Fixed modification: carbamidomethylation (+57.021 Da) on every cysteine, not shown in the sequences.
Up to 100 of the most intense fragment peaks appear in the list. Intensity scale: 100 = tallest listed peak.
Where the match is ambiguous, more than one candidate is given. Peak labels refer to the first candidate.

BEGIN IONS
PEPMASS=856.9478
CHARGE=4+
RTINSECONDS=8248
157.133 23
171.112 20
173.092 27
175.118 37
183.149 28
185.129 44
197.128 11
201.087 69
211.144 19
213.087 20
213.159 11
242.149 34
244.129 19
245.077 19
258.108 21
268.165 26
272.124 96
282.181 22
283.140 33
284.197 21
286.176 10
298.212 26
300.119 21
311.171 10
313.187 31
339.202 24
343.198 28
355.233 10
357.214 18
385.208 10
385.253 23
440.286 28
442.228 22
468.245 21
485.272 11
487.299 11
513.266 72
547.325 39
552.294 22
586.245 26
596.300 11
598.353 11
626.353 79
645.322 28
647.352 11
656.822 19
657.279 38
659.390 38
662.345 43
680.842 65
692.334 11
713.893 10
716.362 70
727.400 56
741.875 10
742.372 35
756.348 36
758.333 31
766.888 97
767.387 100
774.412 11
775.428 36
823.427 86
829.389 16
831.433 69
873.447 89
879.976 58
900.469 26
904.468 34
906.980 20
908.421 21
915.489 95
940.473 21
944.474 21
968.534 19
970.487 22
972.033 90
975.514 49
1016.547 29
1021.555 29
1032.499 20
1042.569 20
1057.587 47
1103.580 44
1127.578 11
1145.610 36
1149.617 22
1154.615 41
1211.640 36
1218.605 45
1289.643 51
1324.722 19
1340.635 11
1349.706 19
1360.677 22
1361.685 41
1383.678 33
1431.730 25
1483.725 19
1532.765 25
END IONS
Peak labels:
| m/z | ion |
|---|---|
| 157.133 | AL-28 internal |
| 171.112 | LG internal |
| 173.092 | a2 |
| 175.118 | y1 |
| 185.129 | AL internal |
| 201.087 | b2 |
| 213.087 | PD internal |
| 213.159 | VL internal |
| 242.149 | ALG internal |
| 244.129 | a3 |
| 258.108 | AAD internal |
| 268.165 | AIT-18 internal |
| 272.124 | b3 |
| 284.197 | AVL internal |
| 286.176 | AIT internal |
| 298.212 | LAL internal |
| 300.119 | PDS internal |
| 313.187 | ALGA internal |
| 343.198 | GAIT internal |
| 355.233 | LGAI internal |
| 357.214 | a4 |
| 385.208 | b4 |
| 442.228 | b5 |
| 485.272 | a6 |
| 487.299 | y5 |
| 513.266 | b6 |
| 552.294 | y12(2+) |
| 598.353 | a7 |
| 626.353 | b7 |
| 645.322 | y14(2+) |
| 659.390 | y7 |
| 680.842 | y15(2+) |
| 716.362 | y16(2+) |
| 727.400 | b8 |
| 766.888 | y17(2+) |
| 767.387 | y17(2+) 13C |
| 774.412 | y8 |
| 823.427 | y18(2+) |
| 831.433 | y9 |
| 879.976 | y19(2+) |
| 906.980 | y20-17(2+) |
| 915.489 | y20(2+) |
| 972.033 | y21(2+) |
| 1016.547 | y11 |
| 1021.555 | y22(2+) |
| 1103.580 | y12 |
| 1149.617 | y26(2+) |
| 1218.605 | y13 |
| 1289.643 | y14 |
| 1349.706 | y30(2+) |
| 1360.677 | y15 |
| 1383.678 | b16 |
| 1431.730 | y16 |
| 1532.765 | y17 |
ID: AEALGAITPDSTGGAAVLALLTAAADSGKGDTAAAVAR
Conf.: highly likely
Competing matches: -
PTMs: none | Chemical formula: C145H246N42O53 | Calculated monoisotopic mass: 3423.7845 Da | Bond coverage: 25 of 37 | Protein: Tetratricopeptide repeat-like domain-containing protein (SPO2330, Q5LR02) | Location: 111-148 | Species: Ruegeria pomeroyi | Order taken from the database: A1-E2, P9-T12, G13-A16, G28-K29, T32-A33, A34-A37

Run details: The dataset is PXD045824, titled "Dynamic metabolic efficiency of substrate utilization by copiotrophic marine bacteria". Organisms in this study: Alteromonas macleodii and Ruegeria pomeroyi DSS-3. Experimental condition: strain: DSS-3; material: cells; medium: acetate. Digestion enzyme: trypsin. Acquired on Orbitrap Fusion.